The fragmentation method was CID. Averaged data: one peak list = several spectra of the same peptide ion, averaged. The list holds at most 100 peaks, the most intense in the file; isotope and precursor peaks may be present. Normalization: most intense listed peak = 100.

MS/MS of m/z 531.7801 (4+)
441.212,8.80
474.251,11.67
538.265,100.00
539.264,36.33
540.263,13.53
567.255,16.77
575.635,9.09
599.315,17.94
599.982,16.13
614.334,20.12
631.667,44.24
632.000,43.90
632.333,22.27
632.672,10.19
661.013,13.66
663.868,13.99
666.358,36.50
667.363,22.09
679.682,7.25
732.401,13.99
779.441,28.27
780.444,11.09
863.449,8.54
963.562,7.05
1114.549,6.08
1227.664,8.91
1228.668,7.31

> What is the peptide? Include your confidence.
SGSPANFHVYTALLKPHER (0.99)

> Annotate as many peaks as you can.
441.212 y3
538.265 y4
539.264 y4 13C
540.263 y4 13C2
567.255 int(PANFH)
575.635 y14(3+)
599.315 y15(3+)
614.334 y10(2+)
631.667 y16(3+)
632.000 y16(3+) 13C
632.333 y16(3+) 13C2
632.672 y16(3+) 13C3
663.868 y11(2+)
666.358 y5
667.363 y5 13C
679.682 y18(3+)
732.401 y12(2+)
779.441 y6
780.444 y6 13C
963.562 y8
1227.664 y10
1228.668 y10 13C

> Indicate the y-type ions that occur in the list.
y3, y4, y5, y6, y8, y10, y11, y12, y14, y15, y16 and y18.

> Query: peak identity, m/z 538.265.
At m/z 538.265 the ion is y4, which denotes the last 4 residues (PHER), charge 1+.

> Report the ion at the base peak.
At m/z 538.265 the ion is y4, which denotes the last 4 residues (PHER), charge 1+.